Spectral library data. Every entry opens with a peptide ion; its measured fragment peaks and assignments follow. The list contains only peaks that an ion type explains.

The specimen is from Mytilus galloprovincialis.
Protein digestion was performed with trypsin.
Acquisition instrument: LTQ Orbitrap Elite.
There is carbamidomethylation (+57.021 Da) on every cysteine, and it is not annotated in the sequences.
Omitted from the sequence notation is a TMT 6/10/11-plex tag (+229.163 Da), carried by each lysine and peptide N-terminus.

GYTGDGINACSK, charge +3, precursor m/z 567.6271
136.075 [142] Y immonium
230.170 [738] intact tag
376.275 [176] y1
450.255 [107] b2
463.307 [262] y2
551.301 [91] b3
605.323 [59] y3-H2O
608.324 [192] b4
623.337 [244] y3
694.374 [171] y4
723.350 [536] b5
752.382 [81] a6
780.371 [1000] b6
791.387 [46] y5-NH3
808.415 [103] y5
865.457 [175] a7
893.456 [112] b7
1007.492 [52] b8
Est. probability: 99%

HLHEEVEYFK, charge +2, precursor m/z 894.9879
110.071 [115] H immonium
136.076 [34] Y immonium
230.170 [1000] intact tag
339.235 [239] a1
367.229 [666] b1
376.275 [182] y1
378.141 [78] int HEE-H2O
380.194 [56] int LHE
396.152 [75] int HEE
452.319 [47] a2
480.312 [455] b2
523.344 [199] y2
589.377 [83] a3
617.371 [147] b3
686.409 [275] y3
718.421 [48] a4
746.416 [104] b4
815.449 [299] y4
847.462 [113] a5
875.457 [337] b5
914.511 [92] y5
946.528 [93] a6
974.526 [129] b6
1043.558 [176] y6
1103.565 [179] b7
1154.580 [70] y7-H2O
1172.609 [243] y7
1309.659 [376] y8
1422.744 [283] y9
Est. probability: 99%

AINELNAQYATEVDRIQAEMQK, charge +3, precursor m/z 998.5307
136.076 [78] Y immonium
230.170 [1000] intact tag
273.212 [361] a1
301.207 [596] b1
376.275 [304] y1
386.295 [197] a2
414.290 [347] b2
504.332 [110] y2
528.334 [221] b3
629.381 [222] a4
635.375 [288] y3
657.377 [592] b4
764.419 [167] y4
770.460 [313] b5
835.453 [187] y5
884.504 [396] b6
955.534 [252] b7
963.502 [166] y6
1076.582 [290] y7
1083.589 [541] b8
1418.730 [229] b11
Est. probability: 99%

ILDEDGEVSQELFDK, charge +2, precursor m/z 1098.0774
230.170 [1000] intact tag
315.260 [265] a1
343.255 [178] b1
376.276 [459] y1
491.307 [151] y2
571.369 [339] b3
751.455 [207] y4
815.438 [590] b5
1001.497 [707] b7
1100.566 [206] b8
1187.593 [351] b9
Est. probability: 99%